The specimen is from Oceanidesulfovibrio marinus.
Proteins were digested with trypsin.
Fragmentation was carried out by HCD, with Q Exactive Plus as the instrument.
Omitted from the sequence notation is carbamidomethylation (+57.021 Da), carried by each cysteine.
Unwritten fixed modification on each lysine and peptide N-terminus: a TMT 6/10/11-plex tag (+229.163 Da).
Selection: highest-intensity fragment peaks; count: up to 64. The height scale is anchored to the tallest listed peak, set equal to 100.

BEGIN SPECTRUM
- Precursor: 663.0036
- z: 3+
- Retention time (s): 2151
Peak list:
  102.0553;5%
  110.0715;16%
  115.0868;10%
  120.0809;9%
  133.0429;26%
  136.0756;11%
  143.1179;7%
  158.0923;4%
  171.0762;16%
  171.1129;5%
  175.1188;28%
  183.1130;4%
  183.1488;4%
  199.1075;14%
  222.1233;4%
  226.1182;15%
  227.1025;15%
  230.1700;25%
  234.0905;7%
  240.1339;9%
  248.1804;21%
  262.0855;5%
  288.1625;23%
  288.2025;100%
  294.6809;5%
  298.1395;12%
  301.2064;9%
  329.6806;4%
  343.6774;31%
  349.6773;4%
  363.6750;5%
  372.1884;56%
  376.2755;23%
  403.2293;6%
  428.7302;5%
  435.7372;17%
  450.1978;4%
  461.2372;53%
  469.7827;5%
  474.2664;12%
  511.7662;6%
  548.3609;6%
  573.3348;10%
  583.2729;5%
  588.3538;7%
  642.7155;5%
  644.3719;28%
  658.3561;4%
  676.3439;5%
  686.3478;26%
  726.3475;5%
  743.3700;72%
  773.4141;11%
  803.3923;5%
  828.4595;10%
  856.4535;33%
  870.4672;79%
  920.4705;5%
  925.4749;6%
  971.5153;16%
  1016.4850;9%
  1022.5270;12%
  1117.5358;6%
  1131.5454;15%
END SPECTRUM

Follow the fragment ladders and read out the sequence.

From precursor m/z 663.0036 and charge 3+, the neutral mass comes to 1985.989 Da.

y series from the C-terminal end, starting value H2O + H+ (19.018):
y1 175.1188: +156.1010 = R
y2 288.2025: +113.0837 = L/I
y3 403.2293: +115.0268 = D
y4 474.2664: +71.0371 = A
y5 573.3348: +99.0684 = V
y6 644.3719: +71.0371 = A
y7 773.4141: +129.0422 = E
y8 870.4672: +97.0531 = P
y9 971.5153: +101.0481 = T
y10 1131.5454: +160.0301 = C(+57.02)
Intact peptide (MH+) less the final y ion: 855.45 = a gap (residues unknown)

With a proton (1.007) as the starting point, the b ladder from the N-terminus reads:
b1 301.2064: +300.1991 = A with the terminal +229.16
b2 461.2372: +160.0308 = C(+57.02)
b4 686.3478: +225.1106 = perhaps P + Q (order unknown)
b5 743.3700: +57.0222 = G
b6 856.4535: +113.0835 = L/I
b7 1016.4850: +160.0315 = C(+57.02)
b8 1117.5358: +101.0508 = T

These singly charged ions give only part of the sequence: AC{225.1106}GLCTPEAVADLR. Any L could be I.

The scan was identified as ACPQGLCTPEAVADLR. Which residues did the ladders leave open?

225.1106: PQ, 225.111 by calculation
Total: 1985.987 Da calculated, 1985.989 Da from the precursor.

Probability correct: 0.99
Annotated peaks: imm. E 102.0553, imm. C(cam) 133.0429, int. GL-CO 143.1179, y1-NH3 158.0923, int. GL 171.1129, y1 175.1188, int. TP 199.1075, int. PQ 226.1182, int. PE 227.1025, tag ion 230.1700, int. CT-CO 234.0905, int. CT 262.0855, y2 288.2025, int. PEA 298.1395, b1 301.2064, y3 403.2293, y8²⁺ 435.7372, b2 461.2372, y4 474.2664, y5 573.3348, int. PEAVAD 583.2729, y6 644.3719, a4 658.3561, b4 686.3478, b5-NH3 726.3475, b5 743.3700, y7 773.4141, a6 828.4595, b6 856.4535, y8 870.4672, y9 971.5153, b7 1016.4850, b8 1117.5358, y10 1131.5454